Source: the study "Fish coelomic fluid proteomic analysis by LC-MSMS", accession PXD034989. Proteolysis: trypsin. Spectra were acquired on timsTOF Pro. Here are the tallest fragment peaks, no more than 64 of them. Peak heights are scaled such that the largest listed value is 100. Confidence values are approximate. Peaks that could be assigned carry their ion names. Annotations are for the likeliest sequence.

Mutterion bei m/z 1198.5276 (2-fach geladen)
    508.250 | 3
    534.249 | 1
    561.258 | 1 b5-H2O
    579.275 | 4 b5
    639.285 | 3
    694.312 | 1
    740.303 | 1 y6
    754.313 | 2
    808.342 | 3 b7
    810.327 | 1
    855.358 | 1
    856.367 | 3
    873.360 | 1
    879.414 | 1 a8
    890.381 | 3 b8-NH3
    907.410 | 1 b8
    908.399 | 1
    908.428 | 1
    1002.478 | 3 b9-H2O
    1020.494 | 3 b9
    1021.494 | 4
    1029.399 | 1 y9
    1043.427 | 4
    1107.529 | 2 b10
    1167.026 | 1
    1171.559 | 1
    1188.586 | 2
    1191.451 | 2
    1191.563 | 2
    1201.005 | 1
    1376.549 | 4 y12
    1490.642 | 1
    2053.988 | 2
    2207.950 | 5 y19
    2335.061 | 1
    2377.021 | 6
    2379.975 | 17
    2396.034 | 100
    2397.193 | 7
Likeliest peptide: TSYNLNDVLSEMGMTDMFGDR
Match probability: 0.90
Molecular formula: C99H154N26O37S3 | Theoretical neutral mass: 2395.0130 Da | Error: +11.5 ppm | Matched intensity: 16% | Backbone bonds with an ion: 8 of 20 | Observed mass: 2395.041 Da | Order taken from the database: T1-S2, Y3-L5, N6-D7, E11-M12, G13-T15, D16-R21